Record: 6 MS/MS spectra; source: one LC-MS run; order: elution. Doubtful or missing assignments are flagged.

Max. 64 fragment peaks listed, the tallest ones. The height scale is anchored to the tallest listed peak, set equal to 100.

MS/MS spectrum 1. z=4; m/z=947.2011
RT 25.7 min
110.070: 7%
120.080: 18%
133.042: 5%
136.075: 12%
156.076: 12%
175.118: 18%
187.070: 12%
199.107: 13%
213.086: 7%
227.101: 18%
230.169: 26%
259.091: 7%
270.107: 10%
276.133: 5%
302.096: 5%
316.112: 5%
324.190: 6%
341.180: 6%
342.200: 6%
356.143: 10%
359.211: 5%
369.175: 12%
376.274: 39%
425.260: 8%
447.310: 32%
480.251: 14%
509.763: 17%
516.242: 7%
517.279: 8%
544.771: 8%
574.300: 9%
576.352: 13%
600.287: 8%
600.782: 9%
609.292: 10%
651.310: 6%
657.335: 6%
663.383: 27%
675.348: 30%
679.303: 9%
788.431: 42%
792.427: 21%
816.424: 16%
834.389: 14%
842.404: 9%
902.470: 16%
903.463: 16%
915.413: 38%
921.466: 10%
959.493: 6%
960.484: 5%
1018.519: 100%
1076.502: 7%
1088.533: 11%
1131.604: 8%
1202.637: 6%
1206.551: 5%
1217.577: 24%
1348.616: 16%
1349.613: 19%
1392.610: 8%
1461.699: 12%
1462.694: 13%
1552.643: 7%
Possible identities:
1) [+229.1629]-ESAGTLNGEEMLFQTESSQGEGAALPEESEAK[+229.1629] at M+1 (95%)
Monoisotopic mass: 3783.8039 Da; Residues whose order the peaks leave open: S2-A3, F13-A23
Fragment ions:
110.070: 7% "?"
120.080: 18% "immonium F"
133.042: 5% "?"
136.075: 12% "?"
156.076: 12% "?"
175.118: 18% "?"
187.070: 12% "int. GE"
199.107: 13% "int. PE-CO"
213.086: 7% "?"
227.101: 18% "int. PE"
230.169: 26% "cleaved tag"
259.091: 7% "int. EE"
270.107: 10% "?"
276.133: 5% "int. FQ"
302.096: 5% "?"
316.112: 5% "int. GEE"
324.190: 6% "?"
341.180: 6% "?"
342.200: 6% "?"
356.143: 10% "int. PEE"
359.211: 5% "b1"
369.175: 12% "?"
376.274: 39% "y1"
425.260: 8% "?"
447.310: 32% "y2"
480.251: 14% "?"
509.763: 17% "y7 2+"
516.242: 7% "?"
517.279: 8% "b3"
544.771: 8% "?"
574.300: 9% "b4"
576.352: 13% "y3"
600.287: 8% "?"
600.782: 9% "?"
609.292: 10% "?"
651.310: 6% "?"
657.335: 6% "b5-H2O"
663.383: 27% "y4"
675.348: 30% "b5"
679.303: 9% "?"
788.431: 42% "b6"
792.427: 21% "y5"
816.424: 16% "?"
834.389: 14% "?"
842.404: 9% "?"
902.470: 16% "b7"
903.463: 16% "y6-H2O"
915.413: 38% "?"
921.466: 10% "y6"
959.493: 6% "b8"
960.484: 5% "?"
1018.519: 100% "y7"
1076.502: 7% "?"
1088.533: 11% "b9"
1131.604: 8% "y8"
1202.637: 6% "y9"
1206.551: 5% "?"
1217.577: 24% "b10"
1348.616: 16% "b11"
1349.613: 19% "b11 isotope"
1392.610: 8% "?"
1461.699: 12% "b12"
1462.694: 13% "b12 isotope"
1552.643: 7% "?"

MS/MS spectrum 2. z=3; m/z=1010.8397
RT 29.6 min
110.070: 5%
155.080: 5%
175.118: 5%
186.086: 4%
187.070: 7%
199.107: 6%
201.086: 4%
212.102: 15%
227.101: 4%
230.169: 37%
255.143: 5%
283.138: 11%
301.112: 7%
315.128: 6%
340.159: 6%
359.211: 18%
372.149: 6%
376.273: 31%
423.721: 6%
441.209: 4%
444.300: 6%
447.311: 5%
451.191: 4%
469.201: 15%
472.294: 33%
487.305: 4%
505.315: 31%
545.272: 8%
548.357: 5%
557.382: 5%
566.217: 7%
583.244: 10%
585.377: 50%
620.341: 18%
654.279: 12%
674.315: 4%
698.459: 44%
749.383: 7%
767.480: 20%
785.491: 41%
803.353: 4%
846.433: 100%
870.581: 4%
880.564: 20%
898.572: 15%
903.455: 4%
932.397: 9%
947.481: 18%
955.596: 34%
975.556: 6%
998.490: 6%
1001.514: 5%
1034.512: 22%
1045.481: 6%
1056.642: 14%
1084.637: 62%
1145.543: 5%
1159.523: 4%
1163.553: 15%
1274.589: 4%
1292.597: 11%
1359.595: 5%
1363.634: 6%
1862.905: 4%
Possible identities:
1) [+229.1629]-EIILSLGEPGGAGENAEESTPEDEK[+229.1629] at M+1 (99%)
Monoisotopic mass: 3028.5130 Da; Residues whose order the peaks leave open: P9-N15
Fragment ions:
110.070: 5% "?"
155.080: 5% "int. PG"
175.118: 5% "?"
186.086: 4% "int. NA"
187.070: 7% "int. GE"
199.107: 6% "int. TP"
201.086: 4% "int. AE"
212.102: 15% "int. PGG"
227.101: 4% "int. EP"
230.169: 37% "cleaved tag"
255.143: 5% "?"
283.138: 11% "int. PGGA"
301.112: 7% "int. GEN"
315.128: 6% "int. ENA"
340.159: 6% "int. PGGAG"
359.211: 18% "b1"
372.149: 6% "int. AGEN"
376.273: 31% "y1"
423.721: 6% "y5 2+"
441.209: 4% "?"
444.300: 6% "a2"
447.311: 5% "?"
451.191: 4% "?"
469.201: 15% "int. PGGAGE"
472.294: 33% "b2"
487.305: 4% "y2-H2O"
505.315: 31% "y2"
545.272: 8% "?"
548.357: 5% "?"
557.382: 5% "a3"
566.217: 7% "?"
583.244: 10% "?"
585.377: 50% "b3"
620.341: 18% "y3"
654.279: 12% "?"
674.315: 4% "?"
698.459: 44% "b4"
749.383: 7% "y4"
767.480: 20% "b5-H2O"
785.491: 41% "b5"
803.353: 4% "?"
846.433: 100% "y5"
870.581: 4% "a6"
880.564: 20% "b6-H2O"
898.572: 15% "b6"
903.455: 4% "?"
932.397: 9% "?"
947.481: 18% "y6"
955.596: 34% "b7"
975.556: 6% "?"
998.490: 6% "?"
1001.514: 5% "?"
1034.512: 22% "y7"
1045.481: 6% "?"
1056.642: 14% "a8"
1084.637: 62% "b8"
1145.543: 5% "y8-H2O"
1159.523: 4% "?"
1163.553: 15% "y8"
1274.589: 4% "y9-H2O"
1292.597: 11% "y9"
1359.595: 5% "?"
1363.634: 6% "y10"
1862.905: 4% "?"

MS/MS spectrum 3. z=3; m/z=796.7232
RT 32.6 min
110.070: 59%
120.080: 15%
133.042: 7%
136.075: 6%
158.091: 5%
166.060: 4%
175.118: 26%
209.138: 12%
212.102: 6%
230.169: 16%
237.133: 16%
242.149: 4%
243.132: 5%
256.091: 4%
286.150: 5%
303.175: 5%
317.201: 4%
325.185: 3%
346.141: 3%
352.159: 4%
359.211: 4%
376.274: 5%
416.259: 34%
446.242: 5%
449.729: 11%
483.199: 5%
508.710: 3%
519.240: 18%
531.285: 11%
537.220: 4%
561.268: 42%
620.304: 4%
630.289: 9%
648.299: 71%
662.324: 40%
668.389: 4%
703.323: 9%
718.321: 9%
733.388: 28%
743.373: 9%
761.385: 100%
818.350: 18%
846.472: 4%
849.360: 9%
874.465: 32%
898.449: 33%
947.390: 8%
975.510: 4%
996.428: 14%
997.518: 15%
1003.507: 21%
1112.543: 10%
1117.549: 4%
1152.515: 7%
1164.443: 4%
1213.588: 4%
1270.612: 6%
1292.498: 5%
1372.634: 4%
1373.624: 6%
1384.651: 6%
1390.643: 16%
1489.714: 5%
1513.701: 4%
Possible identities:
1) [+229.1629]-SEDSILENGTDVHVMDLQR at M+1 (98%)
Monoisotopic mass: 2386.1637 Da; Residues whose order the peaks leave open: H13-V14
Fragment ions:
110.070: 59% "immonium H"
120.080: 15% "?"
133.042: 7% "?"
136.075: 6% "?"
158.091: 5% "y1-NH3"
166.060: 4% "?"
175.118: 26% "y1"
209.138: 12% "int. VH-CO"
212.102: 6% "?"
230.169: 16% "cleaved tag"
237.133: 16% "int. VH"
242.149: 4% "int. LQ"
243.132: 5% "int. LE"
256.091: 4% "?"
286.150: 5% "y2-NH3"
303.175: 5% "y2"
317.201: 4% "b1"
325.185: 3% "?"
346.141: 3% "int. VMD"
352.159: 4% "int. DVH"
359.211: 4% "?"
376.274: 5% "?"
416.259: 34% "y3"
446.242: 5% "b2"
449.729: 11% "y7 2+"
483.199: 5% "int. HVMD"
508.710: 3% "?"
519.240: 18% "?"
531.285: 11% "y4"
537.220: 4% "?"
561.268: 42% "b3"
620.304: 4% "a4"
630.289: 9% "b4-H2O"
648.299: 71% "b4"
662.324: 40% "y5"
668.389: 4% "?"
703.323: 9% "?"
718.321: 9% "?"
733.388: 28% "a5"
743.373: 9% "b5-H2O"
761.385: 100% "b5"
818.350: 18% "?"
846.472: 4% "a6"
849.360: 9% "?"
874.465: 32% "b6"
898.449: 33% "y7"
947.390: 8% "?"
975.510: 4% "a7"
996.428: 14% "?"
997.518: 15% "y8"
1003.507: 21% "b7"
1112.543: 10% "y9"
1117.549: 4% "b8"
1152.515: 7% "?"
1164.443: 4% "?"
1213.588: 4% "y10"
1270.612: 6% "y11"
1292.498: 5% "?"
1372.634: 4% "b11-H2O"
1373.624: 6% "b11-NH3"
1384.651: 6% "y12"
1390.643: 16% "b11"
1489.714: 5% "b12"
1513.701: 4% "y13"

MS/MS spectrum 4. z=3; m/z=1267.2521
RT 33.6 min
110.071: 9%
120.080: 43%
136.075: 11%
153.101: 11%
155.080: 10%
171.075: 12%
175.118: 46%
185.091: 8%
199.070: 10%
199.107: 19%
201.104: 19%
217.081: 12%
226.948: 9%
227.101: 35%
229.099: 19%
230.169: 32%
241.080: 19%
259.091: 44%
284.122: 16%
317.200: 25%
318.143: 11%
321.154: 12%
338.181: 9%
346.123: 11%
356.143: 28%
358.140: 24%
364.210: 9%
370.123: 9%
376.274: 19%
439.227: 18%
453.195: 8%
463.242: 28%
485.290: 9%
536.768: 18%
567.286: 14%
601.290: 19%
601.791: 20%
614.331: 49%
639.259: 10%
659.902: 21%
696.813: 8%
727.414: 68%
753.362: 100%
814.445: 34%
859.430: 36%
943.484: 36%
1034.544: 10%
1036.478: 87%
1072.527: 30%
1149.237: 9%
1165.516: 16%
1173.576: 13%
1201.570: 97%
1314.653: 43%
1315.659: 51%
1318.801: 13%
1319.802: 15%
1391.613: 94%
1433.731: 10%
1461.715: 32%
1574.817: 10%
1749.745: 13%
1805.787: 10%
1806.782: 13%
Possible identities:
1) [+229.1629]-SPAELSEEELFLSADEGPM[+15.9949]EPEEPADWQTYR at M+2 (70%)
2) [+229.1629]-SPAELSEEELFLSADEGP[+15.9949]MEPEEPADWQTYR at M+2 (20%)
Fragment ions, taking the likeliest candidate:
110.071: 9% "?"
120.080: 43% "immonium F"
136.075: 11% "immonium Y"
153.101: 11% "?"
155.080: 10% "int. GP"
171.075: 12% "?"
175.118: 46% "y1"
185.091: 8% "?"
199.070: 10% "int. SE-H2O"
199.107: 19% "int. EP-CO"
201.104: 19% "?"
217.081: 12% "int. SE"
226.948: 9% "?"
227.101: 35% "int. EP"
229.099: 19% "?"
230.169: 32% "cleaved tag"
241.080: 19% "int. EE-H2O"
259.091: 44% "int. EE"
284.122: 16% "int. EGP"
317.200: 25% "b1"
318.143: 11% "?"
321.154: 12% "y2-NH3"
338.181: 9% "y2"
346.123: 11% "int. SEE"
356.143: 28% "int. EPE"
358.140: 24% "?"
364.210: 9% "?"
370.123: 9% "?"
376.274: 19% "?"
439.227: 18% "y3"
453.195: 8% "int. PEEP"
463.242: 28% "?"
485.290: 9% "b3"
536.768: 18% "?"
567.286: 14% "y4"
601.290: 19% "?"
601.791: 20% "?"
614.331: 49% "b4"
639.259: 10% "int. PEEPAD"
659.902: 21% "?"
696.813: 8% "?"
727.414: 68% "b5"
753.362: 100% "y5"
814.445: 34% "b6"
859.430: 36% "?"
943.484: 36% "b7"
1034.544: 10% "?"
1036.478: 87% "y8"
1072.527: 30% "b8"
1149.237: 9% "?"
1165.516: 16% "y9"
1173.576: 13% "a9"
1201.570: 97% "b9"
1314.653: 43% "b10"
1315.659: 51% "b10 isotope"
1318.801: 13% "?"
1319.802: 15% "?"
1391.613: 94% "y11"
1433.731: 10% "a11"
1461.715: 32% "b11"
1574.817: 10% "b12"
1749.745: 13% "?"
1805.787: 10% "?"
1806.782: 13% "?"

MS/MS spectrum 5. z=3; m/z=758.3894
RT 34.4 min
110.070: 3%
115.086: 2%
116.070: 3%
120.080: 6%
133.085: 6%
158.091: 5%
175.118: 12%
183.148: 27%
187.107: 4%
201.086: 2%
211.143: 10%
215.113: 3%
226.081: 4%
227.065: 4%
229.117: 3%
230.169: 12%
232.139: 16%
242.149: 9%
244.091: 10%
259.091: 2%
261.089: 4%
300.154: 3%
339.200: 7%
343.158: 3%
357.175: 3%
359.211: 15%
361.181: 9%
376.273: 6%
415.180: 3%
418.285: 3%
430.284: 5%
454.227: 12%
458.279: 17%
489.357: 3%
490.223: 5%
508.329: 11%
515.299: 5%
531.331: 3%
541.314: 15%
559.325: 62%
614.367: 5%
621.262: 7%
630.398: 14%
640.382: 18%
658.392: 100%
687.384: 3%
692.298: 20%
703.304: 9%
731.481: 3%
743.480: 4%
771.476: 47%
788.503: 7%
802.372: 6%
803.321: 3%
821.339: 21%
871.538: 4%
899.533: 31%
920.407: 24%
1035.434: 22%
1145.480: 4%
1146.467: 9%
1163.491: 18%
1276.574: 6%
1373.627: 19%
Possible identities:
1) [+229.1629]-EVTVIQPLQDVEAMEEGR at M+1 (99%)
Monoisotopic mass: 2271.1620 Da; Residues whose order the peaks leave open: none
Fragment ions:
110.070: 3% "?"
115.086: 2% "?"
116.070: 3% "?"
120.080: 6% "?"
133.085: 6% "?"
158.091: 5% "y1-NH3"
175.118: 12% "y1"
183.148: 27% "int. PL-CO"
187.107: 4% "?"
201.086: 2% "int. EA"
211.143: 10% "int. PL"
215.113: 3% "y2-NH3"
226.081: 4% "?"
227.065: 4% "?"
229.117: 3% "int. VE"
230.169: 12% "cleaved tag"
232.139: 16% "y2"
242.149: 9% "int. IQ"
244.091: 10% "int. QD"
259.091: 2% "int. EE"
261.089: 4% "int. ME"
300.154: 3% "int. VEA"
339.200: 7% "int. IQP"
343.158: 3% "int. QDV"
357.175: 3% "int. LQD"
359.211: 15% "b1"
361.181: 9% "y3"
376.273: 6% "?"
415.180: 3% "int. DVEA"
418.285: 3% "?"
430.284: 5% "a2"
454.227: 12% "int. PLQD"
458.279: 17% "b2"
489.357: 3% "?"
490.223: 5% "y4"
508.329: 11% "?"
515.299: 5% "?"
531.331: 3% "a3"
541.314: 15% "b3-H2O"
559.325: 62% "b3"
614.367: 5% "?"
621.262: 7% "y5"
630.398: 14% "a4"
640.382: 18% "b4-H2O"
658.392: 100% "b4"
687.384: 3% "?"
692.298: 20% "y6"
703.304: 9% "?"
731.481: 3% "?"
743.480: 4% "a5"
771.476: 47% "b5"
788.503: 7% "?"
802.372: 6% "?"
803.321: 3% "?"
821.339: 21% "y7"
871.538: 4% "a6"
899.533: 31% "b6"
920.407: 24% "y8"
1035.434: 22% "y9"
1145.480: 4% "y10-H2O"
1146.467: 9% "y10-NH3"
1163.491: 18% "y10"
1276.574: 6% "y11"
1373.627: 19% "y12"

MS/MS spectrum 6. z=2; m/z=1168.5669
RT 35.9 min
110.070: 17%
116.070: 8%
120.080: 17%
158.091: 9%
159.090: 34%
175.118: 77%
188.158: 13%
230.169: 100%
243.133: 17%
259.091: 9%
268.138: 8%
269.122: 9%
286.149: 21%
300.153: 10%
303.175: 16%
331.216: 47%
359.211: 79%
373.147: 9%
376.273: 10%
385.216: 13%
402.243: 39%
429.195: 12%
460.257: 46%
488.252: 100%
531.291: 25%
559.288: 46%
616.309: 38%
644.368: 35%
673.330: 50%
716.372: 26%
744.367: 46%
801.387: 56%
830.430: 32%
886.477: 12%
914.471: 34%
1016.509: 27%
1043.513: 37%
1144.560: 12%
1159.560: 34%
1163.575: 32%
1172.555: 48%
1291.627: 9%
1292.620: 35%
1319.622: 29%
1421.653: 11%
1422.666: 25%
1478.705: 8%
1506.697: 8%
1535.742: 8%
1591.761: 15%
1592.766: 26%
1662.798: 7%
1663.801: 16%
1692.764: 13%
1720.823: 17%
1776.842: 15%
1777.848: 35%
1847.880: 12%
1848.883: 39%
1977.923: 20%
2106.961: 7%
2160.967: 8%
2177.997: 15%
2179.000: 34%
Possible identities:
1) [+229.1629]-EEAGGAGLEEFWGELEVQR at M+1 (99%)
Monoisotopic mass: 2334.1331 Da; Residues whose order the peaks leave open: G13-E14, L15-E16
Fragment ions:
110.070: 17% "?"
116.070: 8% "?"
120.080: 17% "immonium F"
158.091: 9% "y1-NH3"
159.090: 34% "immonium W"
175.118: 77% "y1"
188.158: 13% "?"
230.169: 100% "cleaved tag"
243.133: 17% "int. LE"
259.091: 9% "int. EE"
268.138: 8% "?"
269.122: 9% "?"
286.149: 21% "y2-NH3"
300.153: 10% "int. GLE"
303.175: 16% "y2"
331.216: 47% "a1"
359.211: 79% "b1"
373.147: 9% "int. WGE"
376.273: 10% "?"
385.216: 13% "y3-NH3"
402.243: 39% "y3"
429.195: 12% "int. GLEE"
460.257: 46% "a2"
488.252: 100% "b2"
531.291: 25% "?"
559.288: 46% "b3"
616.309: 38% "b4"
644.368: 35% "y5"
673.330: 50% "b5"
716.372: 26% "a6"
744.367: 46% "b6"
801.387: 56% "b7"
830.430: 32% "y7"
886.477: 12% "a8"
914.471: 34% "b8"
1016.509: 27% "y8"
1043.513: 37% "b9"
1144.560: 12% "a10"
1159.560: 34% "prec-NH3 2+"
1163.575: 32% "y9"
1172.555: 48% "b10"
1291.627: 9% "a11"
1292.620: 35% "y10"
1319.622: 29% "b11"
1421.653: 11% "y11"
1422.666: 25% "y11 isotope"
1478.705: 8% "?"
1506.697: 8% "?"
1535.742: 8% "?"
1591.761: 15% "y13"
1592.766: 26% "y13 isotope"
1662.798: 7% "y14"
1663.801: 16% "y14 isotope"
1692.764: 13% "?"
1720.823: 17% "?"
1776.842: 15% "y16"
1777.848: 35% "y16 isotope"
1847.880: 12% "y17"
1848.883: 39% "y17 isotope"
1977.923: 20% "?"
2106.961: 7% "?"
2160.967: 8% "?"
2177.997: 15% "?"
2179.000: 34% "?"

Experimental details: They suggest casein labelled with tandem mass tags (TMT) and measured in four runs, possibly as a method or standard test. Digest: trypsin. The fragments were produced by HCD.